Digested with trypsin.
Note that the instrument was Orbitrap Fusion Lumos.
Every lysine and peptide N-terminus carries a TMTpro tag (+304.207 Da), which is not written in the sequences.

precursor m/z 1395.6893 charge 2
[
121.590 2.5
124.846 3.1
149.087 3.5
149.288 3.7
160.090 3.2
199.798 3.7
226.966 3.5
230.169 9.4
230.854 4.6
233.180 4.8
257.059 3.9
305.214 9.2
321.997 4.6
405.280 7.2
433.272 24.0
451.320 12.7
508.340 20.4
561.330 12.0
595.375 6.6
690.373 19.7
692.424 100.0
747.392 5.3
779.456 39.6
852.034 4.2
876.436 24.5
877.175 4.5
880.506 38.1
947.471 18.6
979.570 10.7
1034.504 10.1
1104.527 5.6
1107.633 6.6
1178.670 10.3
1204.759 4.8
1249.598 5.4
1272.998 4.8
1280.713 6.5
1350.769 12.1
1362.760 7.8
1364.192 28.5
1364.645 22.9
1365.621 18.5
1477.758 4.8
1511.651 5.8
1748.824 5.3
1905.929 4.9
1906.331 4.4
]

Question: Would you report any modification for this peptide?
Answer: Yes, the peptide is modified: oxidation on M11.

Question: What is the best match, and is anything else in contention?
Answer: QQEGEASSQDM(+15.99)TAQVTSPSGK - near certain

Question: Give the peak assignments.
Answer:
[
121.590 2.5 none
124.846 3.1 none
149.087 3.5 none
149.288 3.7 none
160.090 3.2 none
199.798 3.7 none
226.966 3.5 none
230.169 9.4 none
230.854 4.6 none
233.180 4.8 none
257.059 3.9 none
305.214 9.2 whole tag
321.997 4.6 none
405.280 7.2 a1+
433.272 24.0 b1+
451.320 12.7 y1+
508.340 20.4 y2+
561.330 12.0 b2+
595.375 6.6 y3+
690.373 19.7 b3+
692.424 100.0 y4+
747.392 5.3 b4+
779.456 39.6 y5+
852.034 4.2 none
876.436 24.5 b5+
877.175 4.5 none
880.506 38.1 y6+
947.471 18.6 b6+
979.570 10.7 y7+
1034.504 10.1 b7+
1104.527 5.6 none
1107.633 6.6 y8+
1178.670 10.3 y9+
1204.759 4.8 none
1249.598 5.4 b9+
1272.998 4.8 none
1280.713 6.5 none
1350.769 12.1 none
1362.760 7.8 y11-CH4SO+
1364.192 28.5 none
1364.645 22.9 none
1365.621 18.5 none
1477.758 4.8 none
1511.651 5.8 b11+
1748.824 5.3 none
1905.929 4.9 none
1906.331 4.4 none
]

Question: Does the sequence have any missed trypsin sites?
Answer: Count: 0.

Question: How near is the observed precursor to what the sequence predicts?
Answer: Compared with the calculated m/z (1395.6890), the error amounts to +0.2 ppm.

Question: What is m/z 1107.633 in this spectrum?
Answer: The signal at m/z 1107.633 corresponds to y8+, namely the last 8 residues (QVTSPSGK), charge 1+.